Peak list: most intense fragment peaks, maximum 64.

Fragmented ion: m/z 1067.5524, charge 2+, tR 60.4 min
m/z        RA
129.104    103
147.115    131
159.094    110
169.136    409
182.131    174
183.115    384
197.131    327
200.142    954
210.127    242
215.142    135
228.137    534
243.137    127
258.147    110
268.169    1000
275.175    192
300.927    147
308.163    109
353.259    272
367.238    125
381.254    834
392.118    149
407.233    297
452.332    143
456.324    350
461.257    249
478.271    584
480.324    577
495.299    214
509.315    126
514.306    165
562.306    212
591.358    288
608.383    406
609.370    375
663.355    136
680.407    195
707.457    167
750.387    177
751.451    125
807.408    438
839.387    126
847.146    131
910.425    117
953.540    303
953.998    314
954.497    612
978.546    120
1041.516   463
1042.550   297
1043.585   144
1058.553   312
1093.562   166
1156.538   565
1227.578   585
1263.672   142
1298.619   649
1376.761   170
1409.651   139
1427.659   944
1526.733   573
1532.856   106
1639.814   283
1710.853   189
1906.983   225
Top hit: QVPVALVEAADSFGSTTWQK (fairly high)
Modified residues: none
Chemical formula: C96H148N24O31
Monoisotopic mass: 2133.0742 Da
Precursor error: +7.5 ppm
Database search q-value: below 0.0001
Order not shown by the fragments: Q1-V2, P3-V4, S12-F13
Fragment ions: 129.104 is y1-H2O+ | 147.115 is y1+ | 159.094 is immonium W | 169.136 is VP-CO internal | 197.131 is VP internal | 200.142 is a2+ | 210.127 is b2-H2O+ | 228.137 is b2+ | 258.147 is y2-NH3+ | 268.169 is PVA internal | 275.175 is y2+ | 308.163 is b3-NH3+ | 367.238 is VPVA internal | 381.254 is PVAL internal | 407.233 is b4-NH3+ | 461.257 is y3+ | 478.271 is b5-NH3+ | 480.324 is PVALV internal | 495.299 is b5+ | 562.306 is y4+ | 591.358 is b6-NH3+ | 608.383 is b6+ | 609.370 is PVALVE internal | 663.355 is y5+ | 707.457 is b7+ | 750.387 is y6+ | 807.408 is y7+ | 953.998 is y18++ | 954.497 is y18++ isotope | 1041.516 is y9+ | 1058.553 is precursor-H2O++ | 1156.538 is y10+ | 1227.578 is y11+ | 1298.619 is y12+ | 1409.651 is y13-H2O+ | 1427.659 is y13+ | 1526.733 is y14+ | 1639.814 is y15+ | 1710.853 is y16+ | 1906.983 is y18+

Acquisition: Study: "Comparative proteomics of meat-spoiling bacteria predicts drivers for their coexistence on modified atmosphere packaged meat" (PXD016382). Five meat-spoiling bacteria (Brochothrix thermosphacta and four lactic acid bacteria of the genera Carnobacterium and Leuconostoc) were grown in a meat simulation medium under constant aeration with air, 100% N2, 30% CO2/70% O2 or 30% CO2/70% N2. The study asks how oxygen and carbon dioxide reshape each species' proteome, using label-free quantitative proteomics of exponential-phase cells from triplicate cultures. Sample conditions: material: bacterial cells; medium: meat simulation medium; time: exponential growth phase. Digested with trypsin. Fragmentation was carried out by HCD, with Q Exactive HF-X as the instrument.